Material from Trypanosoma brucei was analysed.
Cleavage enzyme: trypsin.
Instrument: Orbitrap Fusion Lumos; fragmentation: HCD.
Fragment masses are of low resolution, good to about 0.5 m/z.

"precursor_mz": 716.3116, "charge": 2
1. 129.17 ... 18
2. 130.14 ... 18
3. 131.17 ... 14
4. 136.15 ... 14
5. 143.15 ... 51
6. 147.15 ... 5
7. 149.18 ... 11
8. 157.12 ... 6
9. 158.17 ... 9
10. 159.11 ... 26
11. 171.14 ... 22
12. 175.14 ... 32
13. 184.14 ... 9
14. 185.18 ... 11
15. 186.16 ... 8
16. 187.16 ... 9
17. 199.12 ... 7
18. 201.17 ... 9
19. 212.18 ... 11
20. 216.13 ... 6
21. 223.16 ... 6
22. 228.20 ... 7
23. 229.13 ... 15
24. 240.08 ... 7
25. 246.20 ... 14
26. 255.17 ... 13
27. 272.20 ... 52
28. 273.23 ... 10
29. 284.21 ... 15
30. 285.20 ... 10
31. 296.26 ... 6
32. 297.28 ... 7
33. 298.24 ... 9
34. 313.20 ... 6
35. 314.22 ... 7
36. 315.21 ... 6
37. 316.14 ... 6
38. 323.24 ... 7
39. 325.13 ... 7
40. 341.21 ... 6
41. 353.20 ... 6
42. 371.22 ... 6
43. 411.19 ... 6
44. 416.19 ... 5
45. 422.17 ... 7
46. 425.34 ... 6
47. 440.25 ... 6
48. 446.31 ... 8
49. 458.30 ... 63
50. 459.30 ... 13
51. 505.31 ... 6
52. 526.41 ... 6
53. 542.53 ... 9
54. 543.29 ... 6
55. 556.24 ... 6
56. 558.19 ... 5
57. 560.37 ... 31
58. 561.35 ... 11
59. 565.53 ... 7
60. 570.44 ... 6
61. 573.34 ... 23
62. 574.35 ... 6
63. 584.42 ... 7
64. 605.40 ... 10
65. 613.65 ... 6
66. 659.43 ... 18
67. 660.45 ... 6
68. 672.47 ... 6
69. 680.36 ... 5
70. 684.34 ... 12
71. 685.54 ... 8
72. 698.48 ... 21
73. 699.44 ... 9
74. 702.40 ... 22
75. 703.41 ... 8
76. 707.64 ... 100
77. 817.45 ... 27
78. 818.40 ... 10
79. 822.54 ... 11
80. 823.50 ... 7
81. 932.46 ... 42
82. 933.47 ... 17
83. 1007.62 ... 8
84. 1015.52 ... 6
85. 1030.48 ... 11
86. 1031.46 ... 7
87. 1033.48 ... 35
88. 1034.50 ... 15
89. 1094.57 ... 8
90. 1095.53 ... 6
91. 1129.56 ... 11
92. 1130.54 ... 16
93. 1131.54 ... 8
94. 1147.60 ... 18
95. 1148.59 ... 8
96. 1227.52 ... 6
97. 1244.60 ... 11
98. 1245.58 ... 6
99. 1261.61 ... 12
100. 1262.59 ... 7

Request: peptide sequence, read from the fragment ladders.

In neutral form, the 2+ precursor at m/z 716.3116 has a mass of 1430.609 Da.

In the y series, reading runs from the C-terminus and begins at water plus a proton (19.018):
y1 175.14: +156.12 = R
y2 272.20: +97.06 = P
y3 458.30: +186.10 = W
y4 573.34: +115.04 = D
y5 702.40: +129.06 = E
y6 817.45: +115.05 = D
y7 932.46: +115.01 = D
y8 1033.48: +101.02 = T
y9 1147.60: +114.12 = N
y10 1261.61: +114.01 = N
What is left from the last y ion to MH+: 170.01 = a gap consistent with A + V, or G + L/I

The b-ion series, read from the N-terminus, with a start of 1.007 (one proton):
b2 171.14: +170.13 = a gap consistent with A + V, or G + L/I
b3 285.20: +114.06 = N

The steps fix [170.13 Da]NNTDDEDWPR, where a mass stands for residues that they leave open.

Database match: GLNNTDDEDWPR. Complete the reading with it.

- GL: calculated 170.106, observed 170.13
Total: 1430.606 Da calculated, 1430.609 Da from the precursor.

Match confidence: 0.99
Fragment matches: {"y1": 175.14, "y2": 272.20, "y3": 458.30, "y4": 573.34, "y5": 702.40, "y6": 817.45, "y7": 932.46, "y8": 1033.48, "y9": 1147.60, "y10": 1261.61, "b2": 171.14, "b3": 285.20, "y1-H2O": 157.12, "y1-NH3": 158.17, "y2-NH3": 255.17, "y3-H2O": 440.25, "y4-NH3": 556.24, "y5-H2O": 684.34, "y8-H2O": 1015.52, "y9-H2O": 1129.56, "y9-NH3": 1130.54, "a2": 143.15, "a4": 371.22, "prec-H2O^2": 707.64, "imm W": 159.11, "y3 13C": 459.30, "y5 13C": 703.41, "y6 13C": 818.40, "y7 13C": 933.47, "y8 13C": 1034.50, "y9-NH3 13C": 1131.54, "y9 13C": 1148.59, "y10 13C": 1262.59}